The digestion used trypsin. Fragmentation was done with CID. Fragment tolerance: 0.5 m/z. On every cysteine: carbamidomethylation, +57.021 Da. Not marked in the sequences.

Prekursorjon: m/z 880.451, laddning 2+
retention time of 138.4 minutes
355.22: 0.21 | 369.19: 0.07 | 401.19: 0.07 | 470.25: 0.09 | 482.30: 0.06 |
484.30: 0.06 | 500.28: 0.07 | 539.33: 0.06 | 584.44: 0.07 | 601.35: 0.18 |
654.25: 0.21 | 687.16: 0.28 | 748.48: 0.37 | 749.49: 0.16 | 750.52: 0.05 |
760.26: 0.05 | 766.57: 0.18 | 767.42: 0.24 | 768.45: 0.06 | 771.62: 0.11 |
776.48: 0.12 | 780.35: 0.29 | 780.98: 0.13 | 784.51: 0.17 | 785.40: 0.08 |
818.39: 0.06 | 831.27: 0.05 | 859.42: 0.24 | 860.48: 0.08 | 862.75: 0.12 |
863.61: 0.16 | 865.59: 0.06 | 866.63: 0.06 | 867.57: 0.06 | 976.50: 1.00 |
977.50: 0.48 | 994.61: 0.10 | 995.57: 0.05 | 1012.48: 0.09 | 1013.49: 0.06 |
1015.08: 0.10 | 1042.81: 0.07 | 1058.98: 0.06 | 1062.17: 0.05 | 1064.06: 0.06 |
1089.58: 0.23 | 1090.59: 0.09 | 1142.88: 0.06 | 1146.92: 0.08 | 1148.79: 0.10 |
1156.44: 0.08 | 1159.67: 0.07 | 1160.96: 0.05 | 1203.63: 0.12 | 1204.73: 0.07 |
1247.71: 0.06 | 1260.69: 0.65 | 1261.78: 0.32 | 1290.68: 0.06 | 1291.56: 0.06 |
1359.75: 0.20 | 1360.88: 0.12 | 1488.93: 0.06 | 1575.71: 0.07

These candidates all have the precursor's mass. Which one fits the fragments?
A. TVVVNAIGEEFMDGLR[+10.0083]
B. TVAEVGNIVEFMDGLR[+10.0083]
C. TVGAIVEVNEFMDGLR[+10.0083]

Best fit: B

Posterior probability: 99%
Ion assignments:
y3	355.22
b4	401.19
y4	470.25
b5-H2O	482.30
b5	500.28
b6-H2O	539.33
y5-NH3	584.44
y5	601.35
b7-NH3	654.25
y6	748.48
y6 M+1	749.49
b8-H2O	766.57
b8-NH3	767.42
b8-NH3 M+1	768.45
y14-H2O++	771.62
y14++	780.35
b8	784.51
b8 M+1	785.40
y7-H2O	859.42
b9-H2O	865.59
b9-NH3	866.63
y8	976.50
y8 M+1	977.50
b10-H2O	994.61
b10	1012.48
b10 M+1	1013.49
y9	1089.58
y9 M+1	1090.59
b11	1159.67
y10	1203.63
y10 M+1	1204.73
y11	1260.69
y11 M+1	1261.78
b12	1290.68
b12 M+1	1291.56
y12	1359.75
y12 M+1	1360.88
y13	1488.93
b15	1575.71